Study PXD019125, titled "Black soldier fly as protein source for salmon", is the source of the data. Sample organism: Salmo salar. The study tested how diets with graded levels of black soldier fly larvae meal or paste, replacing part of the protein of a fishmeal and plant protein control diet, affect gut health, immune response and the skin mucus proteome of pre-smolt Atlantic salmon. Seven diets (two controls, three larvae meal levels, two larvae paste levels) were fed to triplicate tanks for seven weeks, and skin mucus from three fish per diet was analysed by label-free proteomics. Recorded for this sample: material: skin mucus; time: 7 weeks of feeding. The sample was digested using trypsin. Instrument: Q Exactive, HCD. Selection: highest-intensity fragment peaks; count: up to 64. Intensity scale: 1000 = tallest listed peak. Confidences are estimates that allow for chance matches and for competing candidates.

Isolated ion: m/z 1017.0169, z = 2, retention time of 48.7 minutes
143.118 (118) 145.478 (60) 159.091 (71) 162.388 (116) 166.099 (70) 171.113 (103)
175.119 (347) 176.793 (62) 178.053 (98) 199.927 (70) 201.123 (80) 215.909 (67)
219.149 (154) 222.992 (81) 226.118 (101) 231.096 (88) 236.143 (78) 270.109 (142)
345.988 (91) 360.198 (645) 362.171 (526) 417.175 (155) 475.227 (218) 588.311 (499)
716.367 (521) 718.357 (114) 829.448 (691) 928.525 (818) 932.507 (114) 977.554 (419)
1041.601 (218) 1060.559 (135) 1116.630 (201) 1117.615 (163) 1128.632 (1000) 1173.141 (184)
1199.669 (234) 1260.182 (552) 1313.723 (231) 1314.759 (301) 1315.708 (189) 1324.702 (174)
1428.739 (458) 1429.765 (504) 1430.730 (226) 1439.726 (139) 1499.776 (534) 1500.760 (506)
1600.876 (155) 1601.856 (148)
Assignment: VFDATADNASLVLQIDNAR
Confidence: 99%
Modified residues: none
Calculated mass: 2032.0225 Da
Mass error: -1.6 ppm
Share of listed intensity explained: 55%
Bonds covered: 14 of 18
Peak identities:
143.118 (118) [unassigned] 145.478 (60) [unassigned] 159.091 (71) [unassigned] 162.388 (116) [unassigned] 166.099 (70) [unassigned] 171.113 (103) [unassigned]
175.119 (347) [y1] 176.793 (62) [unassigned] 178.053 (98) [unassigned] 199.927 (70) [unassigned] 201.123 (80) [internal-SL] 215.909 (67) [unassigned]
219.149 (154) [a2] 222.992 (81) [unassigned] 226.118 (101) [unassigned] 231.096 (88) [unassigned] 236.143 (78) [unassigned] 270.109 (142) [unassigned]
345.988 (91) [unassigned] 360.198 (645) [y3] 362.171 (526) [b3] 417.175 (155) [unassigned] 475.227 (218) [y4] 588.311 (499) [y5]
716.367 (521) [y6] 718.357 (114) [unassigned] 829.448 (691) [y7] 928.525 (818) [y8] 932.507 (114) [unassigned] 977.554 (419) [unassigned]
1041.601 (218) [y9] 1060.559 (135) [unassigned] 1116.630 (201) [unassigned] 1117.615 (163) [unassigned] 1128.632 (1000) [y10] 1173.141 (184) [unassigned]
1199.669 (234) [y11] 1260.182 (552) [unassigned] 1313.723 (231) [y12] 1314.759 (301) [unassigned] 1315.708 (189) [unassigned] 1324.702 (174) [unassigned]
1428.739 (458) [y13] 1429.765 (504) [unassigned] 1430.730 (226) [unassigned] 1439.726 (139) [unassigned] 1499.776 (534) [y14] 1500.760 (506) [unassigned]
1600.876 (155) [unassigned] 1601.856 (148) [unassigned]